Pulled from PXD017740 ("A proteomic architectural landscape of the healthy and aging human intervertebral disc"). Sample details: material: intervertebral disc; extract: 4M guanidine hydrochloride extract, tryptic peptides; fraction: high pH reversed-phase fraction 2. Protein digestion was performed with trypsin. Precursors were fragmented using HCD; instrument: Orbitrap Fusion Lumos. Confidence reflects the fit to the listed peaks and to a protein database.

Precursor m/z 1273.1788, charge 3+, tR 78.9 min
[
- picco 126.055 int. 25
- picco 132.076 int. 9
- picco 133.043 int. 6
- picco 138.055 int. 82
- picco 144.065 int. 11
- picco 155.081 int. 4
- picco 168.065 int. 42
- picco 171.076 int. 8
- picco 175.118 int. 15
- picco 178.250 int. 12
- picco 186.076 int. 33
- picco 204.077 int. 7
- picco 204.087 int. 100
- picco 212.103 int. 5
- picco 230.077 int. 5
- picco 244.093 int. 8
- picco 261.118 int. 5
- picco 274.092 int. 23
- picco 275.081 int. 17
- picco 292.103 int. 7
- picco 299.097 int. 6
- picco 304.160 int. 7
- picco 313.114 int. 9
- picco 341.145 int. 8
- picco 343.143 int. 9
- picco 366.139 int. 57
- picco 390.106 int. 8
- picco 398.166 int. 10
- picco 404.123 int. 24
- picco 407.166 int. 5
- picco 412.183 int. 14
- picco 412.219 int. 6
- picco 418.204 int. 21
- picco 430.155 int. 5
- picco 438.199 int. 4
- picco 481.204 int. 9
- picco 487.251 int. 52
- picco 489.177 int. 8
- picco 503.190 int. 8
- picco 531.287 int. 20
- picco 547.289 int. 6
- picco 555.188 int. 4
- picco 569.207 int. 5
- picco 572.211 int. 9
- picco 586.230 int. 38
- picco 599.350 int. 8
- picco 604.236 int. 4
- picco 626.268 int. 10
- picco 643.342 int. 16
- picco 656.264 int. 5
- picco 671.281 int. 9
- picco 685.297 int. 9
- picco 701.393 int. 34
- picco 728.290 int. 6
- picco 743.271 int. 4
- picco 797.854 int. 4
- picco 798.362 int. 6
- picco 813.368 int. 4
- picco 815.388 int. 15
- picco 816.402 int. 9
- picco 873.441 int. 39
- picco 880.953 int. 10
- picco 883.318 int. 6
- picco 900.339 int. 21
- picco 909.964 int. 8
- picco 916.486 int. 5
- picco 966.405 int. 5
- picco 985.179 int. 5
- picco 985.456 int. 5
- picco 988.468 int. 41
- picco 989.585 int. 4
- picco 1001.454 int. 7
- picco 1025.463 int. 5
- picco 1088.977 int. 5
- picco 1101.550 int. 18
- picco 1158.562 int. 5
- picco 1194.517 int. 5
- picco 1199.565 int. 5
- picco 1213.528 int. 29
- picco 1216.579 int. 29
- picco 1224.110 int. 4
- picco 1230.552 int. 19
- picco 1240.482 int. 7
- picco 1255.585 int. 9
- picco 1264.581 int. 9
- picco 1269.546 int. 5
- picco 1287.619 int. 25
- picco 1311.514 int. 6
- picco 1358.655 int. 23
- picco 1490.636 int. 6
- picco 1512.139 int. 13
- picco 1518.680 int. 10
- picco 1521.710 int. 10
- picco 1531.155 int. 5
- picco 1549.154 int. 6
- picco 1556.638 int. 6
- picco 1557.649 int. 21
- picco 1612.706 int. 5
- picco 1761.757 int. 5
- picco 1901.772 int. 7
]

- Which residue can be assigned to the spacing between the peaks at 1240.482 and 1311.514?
  The peaks are 71.032 apart, matching alanine (A) with residue mass 71.037.

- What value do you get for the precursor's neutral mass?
  3816.515 Da, where the mass equals 3 times (m/z − 1.00728).

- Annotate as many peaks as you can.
  175.118: y1+ +R, 304.160: y2+ +E, 418.204: y3+ +N, 531.287: y4+ +L, 701.393: y6+ +GI, 873.441: y8+ +GD, 988.468: y9+ +D, 1101.550: y10+ +I, 1216.579: y11+ +D, 1287.619: y12+ +A, 1358.655: y13+ +A, 1518.680: y14+ +C[Carbamidomethyl], 1761.757: y17+ +GDA, 275.081: b2+ +NC[Carbamidomethyl], 900.339: b7+, 1240.482: b10+ +PDQ, 1311.514: b11+ +A, 656.264: b11++, 1199.565: y11-NH3+, 883.318: b7-NH3+, 230.077: GDG internal, 244.093: GEG internal, 341.145: PDQ internal, 404.123: GDAC[Carbamidomethyl] internal, 412.183: PDQA internal, 430.155: DQAD internal, 626.268: PYNHN internal, 133.043: imm C(cam)

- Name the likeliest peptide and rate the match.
  NC[Carbamidomethyl]PYNHNPDQADTDNNGEGDAC[Carbamidomethyl]AADIDGDGILNER (prob. 99%)

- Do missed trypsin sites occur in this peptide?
  Missed sites: 0.

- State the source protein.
  Thrombospondin-1 (THBS1, P07996), residues 776 to 810.